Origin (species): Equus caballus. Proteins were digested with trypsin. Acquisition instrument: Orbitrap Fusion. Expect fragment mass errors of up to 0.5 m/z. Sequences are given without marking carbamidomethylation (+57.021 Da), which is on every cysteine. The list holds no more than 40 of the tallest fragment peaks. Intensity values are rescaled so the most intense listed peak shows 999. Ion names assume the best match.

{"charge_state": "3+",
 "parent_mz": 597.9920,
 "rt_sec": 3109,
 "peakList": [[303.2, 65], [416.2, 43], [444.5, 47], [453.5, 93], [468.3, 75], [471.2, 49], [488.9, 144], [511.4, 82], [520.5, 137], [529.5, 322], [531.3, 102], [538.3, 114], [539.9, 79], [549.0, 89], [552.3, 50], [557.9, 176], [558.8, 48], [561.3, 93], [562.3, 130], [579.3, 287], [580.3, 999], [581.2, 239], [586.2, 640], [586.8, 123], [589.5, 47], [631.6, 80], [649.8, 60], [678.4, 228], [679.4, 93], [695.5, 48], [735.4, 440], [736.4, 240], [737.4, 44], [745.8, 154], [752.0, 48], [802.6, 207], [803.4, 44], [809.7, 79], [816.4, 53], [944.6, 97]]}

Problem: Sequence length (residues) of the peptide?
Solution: Residues: 17.

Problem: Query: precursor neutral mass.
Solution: Applying (m/z − 1.00728) × 3 yields 1790.954 Da.

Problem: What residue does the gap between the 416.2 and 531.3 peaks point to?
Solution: The match is aspartate (D): gap 115.1, residue mass 115.0.

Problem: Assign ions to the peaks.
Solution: y2 (303.2) | y3 (416.2) | y4 (531.3) | y5 (678.4) | y6 (735.4) | y8(2+) (453.5) | y9(2+) (488.9) | y10(2+) (538.3) | y13(2+) (695.5) | y14(2+) (752.0) | y15(2+) (802.6) | b8 (816.4) | b10 (944.6) | b11(2+) (529.5) | b12(2+) (557.9) | b13(2+) (631.6) | b15(2+) (745.8) | b16(2+) (809.7) | b11-H2O(2+) (520.5) | b12-H2O(2+) (549.0) | y11-H2O(2+) or b6-H2O (586.2) | y5 iso1 (679.4) | y6 iso1 (736.4)

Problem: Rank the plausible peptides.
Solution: STTLSNLVAGLGFDLQR [99%]